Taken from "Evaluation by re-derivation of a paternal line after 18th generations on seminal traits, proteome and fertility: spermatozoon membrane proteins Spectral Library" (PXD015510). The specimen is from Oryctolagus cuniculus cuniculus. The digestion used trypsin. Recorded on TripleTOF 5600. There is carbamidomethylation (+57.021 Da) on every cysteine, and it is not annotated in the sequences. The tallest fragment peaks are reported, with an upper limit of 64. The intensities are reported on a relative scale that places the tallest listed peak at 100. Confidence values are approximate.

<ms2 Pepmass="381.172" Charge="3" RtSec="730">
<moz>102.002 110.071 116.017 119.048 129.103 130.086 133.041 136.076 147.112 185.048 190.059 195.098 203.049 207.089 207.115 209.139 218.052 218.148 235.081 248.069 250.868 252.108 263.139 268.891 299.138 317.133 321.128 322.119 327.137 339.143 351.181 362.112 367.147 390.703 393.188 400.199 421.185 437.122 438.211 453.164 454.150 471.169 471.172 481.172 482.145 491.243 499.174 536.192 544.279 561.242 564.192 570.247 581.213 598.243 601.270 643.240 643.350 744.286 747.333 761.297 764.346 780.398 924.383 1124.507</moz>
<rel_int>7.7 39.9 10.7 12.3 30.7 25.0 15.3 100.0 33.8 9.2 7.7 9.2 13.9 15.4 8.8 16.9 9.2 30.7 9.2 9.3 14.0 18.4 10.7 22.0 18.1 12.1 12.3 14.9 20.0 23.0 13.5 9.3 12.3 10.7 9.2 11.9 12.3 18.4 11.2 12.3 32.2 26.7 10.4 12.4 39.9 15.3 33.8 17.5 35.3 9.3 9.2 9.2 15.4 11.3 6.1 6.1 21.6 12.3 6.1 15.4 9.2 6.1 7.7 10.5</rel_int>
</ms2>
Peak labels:
  147.11 y(1) +K
  218.15 y(2) +A
  544.28 y(4) +YY
  643.35 y(5) +V
  780.40 y(6) +H
  390.70 y(6)^2
  491.24 y(8)^2 +SN
  248.07 b(2) +CS
  362.11 b(3) +N
  499.17 b(4) +H
  598.24 b(5) +V
  761.30 b(6) +Y
  924.38 b(7) +Y
  129.10 y(1)-18
  130.09 y(1)-17
  482.15 b(4)-17
  581.21 b(5)-17
  744.29 b(6)-17
  133.04 a(1)
  471.17 a(4)
  570.25 a(5)
  252.11 internal NH
  263.14 internal VY
  400.20 internal HVY
  438.21 internal SNHV
  110.07 imm H
  136.08 imm Y
Call: CSNHVYYAK, firm
Modifications: only the fixed ones
Formula: C50H72N14O15S
Calculated mass: 1140.5022 Da
Explained intensity: 55%
From protein: Acrosin-binding protein (ACRBP, G1SKA8)
Observed mass: 1140.494 Da
Order taken from the database: none